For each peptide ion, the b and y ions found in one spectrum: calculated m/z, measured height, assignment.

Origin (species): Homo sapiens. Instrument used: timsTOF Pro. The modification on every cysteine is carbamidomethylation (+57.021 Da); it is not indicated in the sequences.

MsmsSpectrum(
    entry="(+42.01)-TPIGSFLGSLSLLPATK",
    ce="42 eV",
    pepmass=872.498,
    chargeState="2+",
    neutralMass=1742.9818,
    productMz=np.array([1503.878, 1390.794, 1333.773, 1246.741, 1099.672, 986.588, 929.567, 842.535, 758.408, 729.451, 645.324, 642.419, 529.334, 498.256, 416.250, 411.224, 354.202, 319.198, 248.160]),
    intensity=np.array([80, 186, 109, 168, 168, 157, 164, 226, 226, 131, 172, 208, 219, 73, 1000, 135, 212, 212, 168]),
    assignment=["y15", "y14", "y13", "y12", "y11", "y10", "y9", "y8", "b7", "y7", "b6", "y6", "y5", "b5", "y4", "b4", "b3", "y3", "y2"]
)

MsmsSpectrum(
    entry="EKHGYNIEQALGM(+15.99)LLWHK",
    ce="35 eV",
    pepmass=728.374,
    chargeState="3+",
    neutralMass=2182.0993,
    productMz=np.array([1341.698, 1283.638, 1212.656, 1170.554, 1084.597, 1013.560, 971.458, 963.488, 900.476, 894.959, 866.448, 843.455, 842.416, 744.351, 729.331, 727.895, 696.419, 671.353, 670.833, 642.323, 615.289, 606.832, 585.781, 583.335, 550.262, 542.802, 507.284, 486.233, 470.251, 452.225, 450.742, 422.231, 421.711, 395.204, 284.172, 258.145]),
    intensity=np.array([194, 151, 320, 102, 219, 155, 209, 194, 262, 311, 422, 49, 340, 369, 223, 413, 301, 175, 277, 267, 417, 417, 296, 277, 1000, 291, 520, 214, 233, 49, 384, 359, 238, 306, 548, 204]),
    assignment=["y11", "b11", "y10", "b10", "y9", "y8", "b8", "y16^2+", "y7", "y15^2+", "y14^2+", "y6", "b7", "b13^2+", "b6", "y12^2+", "y5", "y11^2+", "b12^2+", "b11^2+", "b5", "y10^2+", "b10^2+", "y4", "b9^2+", "y9^2+", "y8^2+", "b8^2+", "y3", "b4", "y7^2+", "y6^2+", "b7^2+", "b3", "y2", "b2"]
)

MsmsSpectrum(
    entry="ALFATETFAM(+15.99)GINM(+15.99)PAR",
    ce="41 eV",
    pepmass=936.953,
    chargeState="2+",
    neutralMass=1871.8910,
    productMz=np.array([1541.709, 1470.672, 1383.661, 1240.581, 1139.534, 1099.513, 992.465, 952.477, 921.428, 881.440, 774.393, 734.372, 717.371, 633.324, 604.287, 504.282, 490.244, 403.234, 343.209, 332.197, 246.156]),
    intensity=np.array([122, 304, 210, 232, 282, 127, 762, 55, 315, 144, 265, 403, 160, 370, 1000, 398, 293, 497, 558, 420, 304]),
    assignment=["y14", "y13", "b13", "y11", "y10", "b10", "y9", "b9", "y8", "b8", "y7", "b7", "y6", "b6", "y5", "b5", "y4", "b4", "y3", "b3", "y2"]
)

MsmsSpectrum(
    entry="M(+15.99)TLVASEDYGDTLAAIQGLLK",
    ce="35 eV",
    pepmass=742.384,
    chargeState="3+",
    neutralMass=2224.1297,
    productMz=np.array([1299.541, 1198.493, 1142.678, 1027.651, 1026.445, 926.603, 863.382, 813.519, 748.355, 742.482, 671.445, 619.312, 558.361, 532.280, 461.243, 430.302, 373.281, 362.174, 336.226, 260.197, 249.090]),
    intensity=np.array([389, 333, 315, 194, 398, 426, 315, 963, 703, 546, 741, 120, 861, 500, 463, 1000, 241, 389, 574, 583, 676]),
    assignment=["b12", "b11", "y11", "y10", "b9", "y9", "b8", "y8", "b7", "y7", "y6", "b6", "y5", "b5", "b4", "y4", "y3", "b3", "y6^2+", "y2", "b2"]
)

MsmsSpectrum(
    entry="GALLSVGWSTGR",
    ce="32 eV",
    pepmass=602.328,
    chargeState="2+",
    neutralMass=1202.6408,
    productMz=np.array([1075.589, 962.505, 849.421, 762.389, 663.321, 606.299, 598.356, 442.266, 420.220, 355.234, 333.188, 242.150, 232.140]),
    intensity=np.array([333, 423, 642, 691, 1000, 789, 309, 488, 683, 333, 219, 521, 610]),
    assignment=["y10", "y9", "y8", "y7", "y6", "y5", "b7", "b5", "y4", "b4", "y3", "b3", "y2"]
)

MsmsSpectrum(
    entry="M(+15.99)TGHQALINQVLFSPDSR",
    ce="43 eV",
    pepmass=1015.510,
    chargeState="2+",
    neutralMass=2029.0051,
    productMz=np.array([1469.757, 1459.790, 1275.669, 1209.604, 1162.585, 1110.536, 920.484, 868.435, 821.415, 755.350, 708.331, 642.266, 571.229, 561.263, 474.231, 377.178, 262.151]),
    intensity=np.array([105, 684, 631, 116, 495, 442, 495, 295, 505, 558, 537, 1000, 621, 495, 526, 589, 937]),
    assignment=["b13", "y13", "y11", "b11", "y10", "b10", "y8", "b8", "y7", "b7", "y6", "b6", "b5", "y5", "y4", "y3", "y2"]
)

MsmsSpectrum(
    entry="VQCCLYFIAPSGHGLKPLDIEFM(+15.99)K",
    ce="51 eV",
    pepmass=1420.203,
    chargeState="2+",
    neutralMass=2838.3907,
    productMz=np.array([1155.533, 1136.602, 1084.495, 1008.507, 971.411, 683.343, 570.259, 548.196, 441.217]),
    intensity=np.array([105, 221, 421, 1000, 358, 526, 526, 568, 432]),
    assignment=["b9", "y9", "b8", "y8", "b7", "y5", "y4", "b4", "y3"]
)

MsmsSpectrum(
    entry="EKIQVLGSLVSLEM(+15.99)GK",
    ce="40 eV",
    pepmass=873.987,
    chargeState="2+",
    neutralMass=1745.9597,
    productMz=np.array([1376.745, 1267.762, 1248.687, 1154.678, 1149.618, 1067.646, 1036.534, 979.513, 968.578, 892.481, 855.493, 779.397, 768.461, 711.440, 680.328, 598.356, 593.296, 499.287, 480.212, 371.229, 351.170, 258.145, 204.134]),
    intensity=np.array([223, 234, 277, 489, 585, 553, 702, 958, 489, 106, 713, 362, 117, 989, 1000, 925, 489, 330, 702, 915, 766, 670, 915]),
    assignment=["y13", "b12", "y12", "b11", "y11", "b10", "y10", "y9", "b9", "y8", "b8", "y7", "b7", "b6", "y6", "b5", "y5", "b4", "y4", "b3", "y3", "b2", "y2"]
)

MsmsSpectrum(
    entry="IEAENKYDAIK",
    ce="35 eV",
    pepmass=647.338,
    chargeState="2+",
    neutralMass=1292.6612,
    productMz=np.array([1180.584, 1147.563, 1051.542, 1034.479, 980.505, 963.442, 851.462, 848.415, 737.419, 685.352, 609.324, 557.257, 446.261, 443.214, 331.234, 314.171, 260.197, 243.134]),
    intensity=np.array([385, 190, 300, 310, 160, 170, 370, 320, 440, 235, 375, 270, 325, 300, 365, 355, 445, 1000]),
    assignment=["y10", "b10", "y9", "b9", "y8", "b8", "y7", "b7", "y6", "b6", "y5", "b5", "y4", "b4", "y3", "b3", "y2", "b2"]
)

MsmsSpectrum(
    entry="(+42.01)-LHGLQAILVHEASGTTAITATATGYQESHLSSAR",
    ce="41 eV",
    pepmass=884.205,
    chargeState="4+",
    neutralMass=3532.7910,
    productMz=np.array([1335.629, 1323.641, 1274.107, 1234.581, 1205.578, 1179.127, 1177.560, 1141.056, 1105.538, 1033.511, 1014.496, 987.599, 978.531, 928.007, 896.945, 888.530, 886.438, 871.465, 840.403, 835.947, 789.879, 775.446, 757.395, 754.360, 703.837, 670.363, 668.318, 662.362, 617.794, 589.283, 562.832, 533.304, 507.752, 463.266, 443.723, 420.220, 350.182, 333.188, 293.161]),
    intensity=np.array([79, 66, 212, 238, 86, 66, 146, 245, 146, 192, 73, 219, 715, 146, 344, 298, 152, 271, 331, 292, 483, 271, 569, 1000, 649, 185, 887, 179, 643, 318, 146, 762, 742, 404, 629, 212, 245, 397, 344]),
    assignment=["y12", "y26^2+", "y25^2+", "y11", "y24^2+", "b24^2+", "y10", "y23^2+", "y22^2+", "y20^2+", "y9", "b9", "b19^2+", "b18^2+", "y17^2+", "b8", "y8", "b17^2+", "y16^2+", "b16^2+", "y15^2+", "b7", "y7", "y14^2+", "y13^2+", "y6", "y12^2+", "b6", "y11^2+", "y10^2+", "b10^2+", "y5", "y9^2+", "b4", "y8^2+", "y4", "b3", "y3", "b2"]
)

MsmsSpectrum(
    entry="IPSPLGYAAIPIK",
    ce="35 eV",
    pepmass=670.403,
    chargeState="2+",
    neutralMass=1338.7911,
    productMz=np.array([1226.714, 1193.693, 1129.662, 1080.609, 1042.630, 983.556, 945.577, 870.472, 832.493, 799.435, 775.471, 728.398, 612.408, 565.334, 541.371, 508.313, 470.334, 395.229, 357.250, 298.176, 260.197, 211.144]),
    intensity=np.array([306, 153, 76, 76, 486, 382, 597, 500, 479, 312, 319, 208, 896, 403, 465, 361, 403, 604, 1000, 465, 236, 417]),
    assignment=["y12", "b12", "y11", "b11", "y10", "b10", "y9", "b9", "y8", "b8", "y7", "b7", "y6", "b6", "y5", "b5", "y4", "b4", "y3", "b3", "y2", "b2"]
)